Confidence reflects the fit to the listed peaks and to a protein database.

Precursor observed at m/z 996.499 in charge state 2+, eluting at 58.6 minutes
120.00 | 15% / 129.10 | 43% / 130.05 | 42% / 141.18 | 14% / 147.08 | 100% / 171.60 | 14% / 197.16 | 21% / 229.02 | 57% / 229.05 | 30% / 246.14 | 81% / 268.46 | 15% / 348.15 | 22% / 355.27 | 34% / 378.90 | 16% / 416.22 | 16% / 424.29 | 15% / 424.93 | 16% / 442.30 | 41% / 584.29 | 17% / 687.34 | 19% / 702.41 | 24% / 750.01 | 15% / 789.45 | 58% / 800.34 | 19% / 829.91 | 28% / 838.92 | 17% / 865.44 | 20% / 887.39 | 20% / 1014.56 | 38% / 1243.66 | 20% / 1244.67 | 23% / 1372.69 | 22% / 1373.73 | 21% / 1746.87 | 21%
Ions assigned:
147.08	y(1)
246.14	y(2)
355.27	b(3)
442.30	b(4)
702.41	b(6)
789.45	b(7)
1014.56	b(9)
1243.66	b(11)
130.05	y(1)-17
424.29	b(4)-18
348.15	int SPY
1244.67	b(11) iso1
Rank 1: KLLSPYSPQTQETDSAVQ - confident, 99%
Monoisotopic mass: 1990.9848 Da
Share of listed intensity explained: 51%
Cleavages seen: 8 of 17
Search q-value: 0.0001
Source protein: Disco-interacting protein 2 homolog B (DIP2B, Q9P265)
Location: 47-64
Taxon: Homo sapiens
Measured neutral mass: 1990.983 Da

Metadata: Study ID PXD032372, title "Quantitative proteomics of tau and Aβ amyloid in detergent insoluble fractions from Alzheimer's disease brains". The sample comes from Homo sapiens. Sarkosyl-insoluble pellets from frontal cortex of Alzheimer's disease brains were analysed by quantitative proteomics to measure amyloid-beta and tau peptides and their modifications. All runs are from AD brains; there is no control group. Sample details: material: frontal cortex; clinical group: Alzheimer's disease. The peptides result from digestion with Lys-N. Instrument = Orbitrap Eclipse; fragmentation = HCD.